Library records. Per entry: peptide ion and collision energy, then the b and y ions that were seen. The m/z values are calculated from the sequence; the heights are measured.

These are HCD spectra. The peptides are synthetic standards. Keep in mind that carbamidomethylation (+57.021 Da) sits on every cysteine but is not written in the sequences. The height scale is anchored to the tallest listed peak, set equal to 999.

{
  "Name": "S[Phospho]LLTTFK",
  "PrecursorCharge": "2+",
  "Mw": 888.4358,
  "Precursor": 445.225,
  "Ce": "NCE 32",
  "mz_array": [722.445, 609.361, 496.277, 395.229, 394.174, 305.184, 294.181, 281.090, 147.113],
  "intensity_array": [150, 999, 799, 270, 20, 40, 360, 30, 220],
  "annotation": ["y6", "y5", "y4", "y3", "b3", "y5 2+", "y2", "b2", "y1"]
}

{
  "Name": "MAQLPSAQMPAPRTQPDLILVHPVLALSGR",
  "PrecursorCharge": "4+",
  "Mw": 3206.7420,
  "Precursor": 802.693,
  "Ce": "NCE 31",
  "mz_array": [1387.878, 1382.768, 1379.692, 1334.242, 1290.726, 1274.794, 1255.207, 1191.178, 1161.710, 1125.658, 1048.626, 1041.613, 959.876, 949.558, 922.181, 889.830, 860.820, 837.141, 812.499, 800.483, 794.454, 750.774, 715.446, 694.443, 690.350, 637.901, 628.312, 616.378, 581.359, 524.817, 503.294, 475.283, 444.228, 406.753, 350.214, 331.143, 319.172, 203.085, 175.119],
  "intensity_array": [20, 20, 10, 20, 20, 20, 10, 50, 80, 210, 140, 20, 40, 340, 569, 40, 30, 20, 999, 20, 50, 60, 60, 40, 20, 20, 20, 60, 50, 30, 40, 190, 130, 50, 30, 959, 10, 150, 40],
  "annotation": ["y13", "y26 2+", "b13", "y25 2+", "y24 2+", "y12", "y23 2+", "y22 2+", "y11", "y21 2+", "y10", "y19 2+", "y27 3+", "y9", "y26 3+", "y25 3+", "y24 3+", "y23 3+", "y8", "y15 2+", "y22 3+", "y21 3+", "y7", "y13 2+", "b13 2+", "y12 2+", "b6", "y6", "y11 2+", "y10 2+", "y5", "y9 2+", "b4", "y8 2+", "y10 3+", "b3", "y3", "b2", "y1"]
}

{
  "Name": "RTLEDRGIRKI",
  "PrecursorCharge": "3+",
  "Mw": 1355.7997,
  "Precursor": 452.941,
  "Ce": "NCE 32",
  "mz_array": [615.310, 600.857, 586.404, 550.333, 549.312, 500.283, 429.269, 386.209, 371.756, 371.240, 260.197],
  "intensity_array": [363, 272, 227, 91, 136, 590, 999, 136, 500, 91, 45],
  "annotation": ["b5", "y10 2+", "y5", "y9 2+", "b9 2+", "b4", "y7 2+", "b6 2+", "y6 2+", "b3", "y2"]
}

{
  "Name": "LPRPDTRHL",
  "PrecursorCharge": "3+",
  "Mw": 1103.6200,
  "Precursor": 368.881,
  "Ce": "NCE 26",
  "mz_array": [738.389, 579.325, 526.310, 496.275, 487.270, 447.749, 418.741, 269.161, 263.658, 132.102],
  "intensity_array": [30, 100, 50, 999, 40, 30, 10, 10, 130, 10],
  "annotation": ["y6", "b5", "y4", "y8 2+", "b8 2+", "y7 2+", "b7 2+", "y2", "y4 2+", "y1"]
}

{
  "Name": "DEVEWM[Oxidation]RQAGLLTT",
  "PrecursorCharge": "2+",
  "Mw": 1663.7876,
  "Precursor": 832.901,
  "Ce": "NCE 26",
  "mz_array": [1444.689, 1331.605, 1321.657, 1218.521, 1192.614, 1161.499, 1090.462, 1006.535, 962.404, 859.500, 806.303, 773.372, 722.848, 666.306, 659.267, 609.764, 596.811, 581.253, 575.340, 545.735, 504.303, 473.188, 344.145, 334.197, 245.077, 221.113, 120.066],
  "intensity_array": [220, 609, 50, 280, 100, 300, 140, 140, 60, 140, 30, 649, 330, 999, 70, 919, 20, 160, 50, 50, 50, 210, 250, 220, 390, 669, 70],
  "annotation": ["b12", "b11", "y11", "b10", "y10", "b9", "b8", "y9", "b7", "y8", "b6", "b13 2+", "b12 2+", "b11 2+", "b5", "b10 2+", "y10 2+", "b9 2+", "y6", "b8 2+", "y5", "b4", "b3", "y3", "b2", "y2", "y1"]
}